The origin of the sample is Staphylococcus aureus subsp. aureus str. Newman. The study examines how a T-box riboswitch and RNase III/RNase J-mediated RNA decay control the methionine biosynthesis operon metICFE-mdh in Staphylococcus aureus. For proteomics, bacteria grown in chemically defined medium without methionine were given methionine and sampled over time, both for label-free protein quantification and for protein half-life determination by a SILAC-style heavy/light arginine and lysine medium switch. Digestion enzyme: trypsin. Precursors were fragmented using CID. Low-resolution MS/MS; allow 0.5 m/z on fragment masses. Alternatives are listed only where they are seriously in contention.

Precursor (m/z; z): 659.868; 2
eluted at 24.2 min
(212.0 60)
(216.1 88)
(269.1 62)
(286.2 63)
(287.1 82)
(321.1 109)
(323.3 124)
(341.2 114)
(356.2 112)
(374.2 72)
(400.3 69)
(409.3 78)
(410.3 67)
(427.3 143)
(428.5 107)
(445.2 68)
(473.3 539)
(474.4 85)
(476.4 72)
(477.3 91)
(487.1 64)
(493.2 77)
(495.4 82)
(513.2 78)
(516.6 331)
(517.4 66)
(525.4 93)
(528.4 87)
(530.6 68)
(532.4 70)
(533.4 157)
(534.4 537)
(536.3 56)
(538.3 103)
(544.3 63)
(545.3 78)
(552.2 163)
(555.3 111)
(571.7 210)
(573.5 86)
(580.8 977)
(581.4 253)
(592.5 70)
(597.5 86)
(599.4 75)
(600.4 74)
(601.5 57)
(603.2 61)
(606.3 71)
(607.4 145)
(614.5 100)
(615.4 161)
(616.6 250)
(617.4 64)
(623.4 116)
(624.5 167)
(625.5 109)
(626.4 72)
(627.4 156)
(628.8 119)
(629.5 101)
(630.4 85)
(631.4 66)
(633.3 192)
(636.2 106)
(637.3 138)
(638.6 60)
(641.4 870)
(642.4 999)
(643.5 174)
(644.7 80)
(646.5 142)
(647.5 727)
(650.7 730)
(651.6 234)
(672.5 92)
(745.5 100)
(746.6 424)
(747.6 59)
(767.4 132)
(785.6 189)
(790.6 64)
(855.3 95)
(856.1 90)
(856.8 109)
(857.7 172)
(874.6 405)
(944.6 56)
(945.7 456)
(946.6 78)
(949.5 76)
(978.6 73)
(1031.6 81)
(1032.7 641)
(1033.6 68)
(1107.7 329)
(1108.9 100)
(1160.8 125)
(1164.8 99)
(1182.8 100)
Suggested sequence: SAGASAQVLGK(+8.01)EGK(+8.01)
Estimated probability: 0.99
Mods: a heavy SILAC label on K11 and a heavy SILAC label on K14
Elemental formula: C42[13C]12H95N13[15N]4O20
Theoretical neutral mass: 1317.7223 Da
Bonds covered: 13 of 13
Measured neutral mass: 1317.721 Da
Marked peaks: 580.8 is y12++; 650.7 is prec-H2O++; 647.5 is y6; 1032.7 is y10; 473.3 is y9++; 534.4 is y5; 945.7 is y9; 746.6 is y7; 874.6 is y8; 1107.7 is b12; 616.6 is y13++; 785.6 is b9; 427.3 is b6-H2O; 767.4 is b9-H2O; 1160.8 is y12; 323.3 is y3-H2O; 341.2 is y3; 356.2 is b5-H2O; 555.3 is b7-H2O; 629.5 is y6-H2O; 1108.9 is b12 iso1; 1164.8 is b13; 672.5 is b8; 477.3 is y4; 216.1 is b3; 573.5 is b7; 287.1 is b4; 946.6 is y9 iso1; 978.6 is b11; 374.2 is b5; 445.2 is b6; 1033.6 is y10 iso1; 747.6 is y7 iso1